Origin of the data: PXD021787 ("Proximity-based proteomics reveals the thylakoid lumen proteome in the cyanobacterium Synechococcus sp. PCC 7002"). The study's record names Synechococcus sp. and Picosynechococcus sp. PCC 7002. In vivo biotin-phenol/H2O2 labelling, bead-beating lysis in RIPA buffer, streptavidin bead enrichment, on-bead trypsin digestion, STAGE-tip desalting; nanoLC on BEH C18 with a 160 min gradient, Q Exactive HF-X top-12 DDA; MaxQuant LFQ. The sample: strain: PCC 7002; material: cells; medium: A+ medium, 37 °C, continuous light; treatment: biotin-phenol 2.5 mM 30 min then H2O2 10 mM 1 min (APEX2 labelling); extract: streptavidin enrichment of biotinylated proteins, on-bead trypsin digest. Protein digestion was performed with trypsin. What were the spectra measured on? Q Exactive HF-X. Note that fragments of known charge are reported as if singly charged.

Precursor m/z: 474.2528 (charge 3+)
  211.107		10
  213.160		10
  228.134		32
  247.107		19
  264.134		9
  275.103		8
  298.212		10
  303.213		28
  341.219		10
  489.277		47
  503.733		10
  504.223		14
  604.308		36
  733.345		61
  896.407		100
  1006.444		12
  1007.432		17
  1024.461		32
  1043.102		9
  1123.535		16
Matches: {"IALVQYEDGEKR": "99%"}
Elemental formula: C62H101N17O21; Calculated monoisotopic mass: 1419.7358 Da; Error: +0.5 ppm; Bonds covered: 7 of 11; Protein: Large ribosomal subunit protein uL2 (rplB, B1XJT6); Protein positions: 91-102; Neutral mass: 1419.737 Da
Matched peaks: 896.407 is y7 | 733.345 is y6 | 489.277 is y4 | 604.308 is y5 | 1024.461 is y8 | 228.134 is internal VQ | 303.213 is y2 | 1007.432 is y8-17 | 1123.535 is y9 | 504.223 is y8-17^2 | 213.160 is internal LV | 341.219 is internal LVQ | 298.212 is b3 | 503.733 is y8-18^2